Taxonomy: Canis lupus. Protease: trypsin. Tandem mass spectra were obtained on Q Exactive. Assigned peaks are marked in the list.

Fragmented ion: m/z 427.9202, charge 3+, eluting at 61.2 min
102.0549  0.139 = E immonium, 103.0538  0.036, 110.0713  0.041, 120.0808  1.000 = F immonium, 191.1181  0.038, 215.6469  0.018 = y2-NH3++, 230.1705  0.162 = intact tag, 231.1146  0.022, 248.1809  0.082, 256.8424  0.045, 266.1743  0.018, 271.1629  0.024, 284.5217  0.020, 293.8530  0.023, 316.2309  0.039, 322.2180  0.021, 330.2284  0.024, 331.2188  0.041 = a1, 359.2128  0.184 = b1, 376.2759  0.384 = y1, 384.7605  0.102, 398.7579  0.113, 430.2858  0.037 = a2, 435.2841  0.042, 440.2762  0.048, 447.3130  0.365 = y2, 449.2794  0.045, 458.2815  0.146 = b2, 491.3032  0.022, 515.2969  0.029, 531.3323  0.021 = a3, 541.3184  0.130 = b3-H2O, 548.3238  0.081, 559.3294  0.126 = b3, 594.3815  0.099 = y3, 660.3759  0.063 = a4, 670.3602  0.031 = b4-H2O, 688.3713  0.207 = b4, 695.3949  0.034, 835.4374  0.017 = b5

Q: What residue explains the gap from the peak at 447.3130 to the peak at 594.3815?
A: That is a gap of 147.0685, so it matches phenylalanine (F) (residue mass 147.0684).

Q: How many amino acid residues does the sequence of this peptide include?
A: It contains 7 residues.

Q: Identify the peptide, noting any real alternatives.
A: (+229.16)-EVTEFAK(+229.16)
Confidence: 0.99

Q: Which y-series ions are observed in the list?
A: y1, y2 and y3.

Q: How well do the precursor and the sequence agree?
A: m/z (calc) = 427.9200; error = +0.4 ppm.